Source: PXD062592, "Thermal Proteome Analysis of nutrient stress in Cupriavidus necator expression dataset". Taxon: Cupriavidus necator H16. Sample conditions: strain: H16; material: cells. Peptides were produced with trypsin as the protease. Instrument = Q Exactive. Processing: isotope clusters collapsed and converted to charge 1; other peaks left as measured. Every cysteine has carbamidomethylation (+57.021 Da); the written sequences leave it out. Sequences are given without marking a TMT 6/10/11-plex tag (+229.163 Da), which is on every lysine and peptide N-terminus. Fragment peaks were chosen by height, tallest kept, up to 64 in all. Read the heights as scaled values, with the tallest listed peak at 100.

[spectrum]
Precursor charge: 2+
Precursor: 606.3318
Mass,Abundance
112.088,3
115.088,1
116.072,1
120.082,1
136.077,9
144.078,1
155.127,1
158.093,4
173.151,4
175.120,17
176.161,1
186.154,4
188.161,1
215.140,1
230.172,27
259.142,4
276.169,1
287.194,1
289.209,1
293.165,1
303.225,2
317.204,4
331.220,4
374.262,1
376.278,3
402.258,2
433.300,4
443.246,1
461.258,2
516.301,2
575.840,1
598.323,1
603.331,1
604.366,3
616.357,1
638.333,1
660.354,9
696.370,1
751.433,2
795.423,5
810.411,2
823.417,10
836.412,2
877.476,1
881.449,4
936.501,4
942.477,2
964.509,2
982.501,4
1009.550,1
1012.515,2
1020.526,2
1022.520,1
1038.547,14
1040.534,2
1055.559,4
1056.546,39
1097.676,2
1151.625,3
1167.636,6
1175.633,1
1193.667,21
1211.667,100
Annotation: y_1 175.120; y_2 276.169; y_6 696.370; y_7 810.411; y_8 881.449; b_1 331.220; b_2 402.258; b_3 516.301; b_4 603.331; b_5 660.354; b_6 823.417; b_7 936.501; y_1-NH3 158.093; y_2-NH3 259.142; b_8-NH3 1020.526; a_1 303.225; a_2 374.262; a_6 795.423; precursor 1211.667; Imm-R-NH3 112.088; Imm-Y 136.077; tag ion 230.172
Putative peptide: TANSGYLTR
Certainty: very high, 99%
Elemental formula: C49[13C]4H87N14[15N]O17
Calculated monoisotopic mass: 1210.6509 Da
Mass error: -1.5 ppm
Matched intensity: 58%
Bonds covered: 8 of 8
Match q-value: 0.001
Organism: Cupriavidus necator
Stretches of unproven order: none